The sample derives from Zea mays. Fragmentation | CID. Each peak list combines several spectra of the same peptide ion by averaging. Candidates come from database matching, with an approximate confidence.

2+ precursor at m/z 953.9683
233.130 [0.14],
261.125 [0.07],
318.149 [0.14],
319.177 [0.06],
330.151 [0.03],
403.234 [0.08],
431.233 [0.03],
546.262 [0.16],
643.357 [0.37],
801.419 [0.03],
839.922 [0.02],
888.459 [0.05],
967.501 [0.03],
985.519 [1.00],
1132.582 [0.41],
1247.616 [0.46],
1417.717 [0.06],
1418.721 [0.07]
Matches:
1. AASPYGIDFPSGTPGAVSGR (90%)
PTMs: none
Molecular formula: C84H127N23O28
Intensity explained: 96%
Residues whose order the peaks leave open: A1-Y5, G6-I7, G12-T13, P14-V17, S18-R20
Identified fragments: 319.177 (y(3)); 643.357 (y(7)); 801.419 (y(9)); 888.459 (y(10)); 985.519 (y(11)); 1132.582 (y(12)); 1247.616 (y(13)); 1417.717 (y(15)); 967.501 (y(11)-H2O); 233.130 (internal PY-CO); 261.125 (internal PY); 318.149 (internal PYG); 431.233 (internal PYGI); 546.262 (internal PYGID); 1418.721 (y(15) isotope)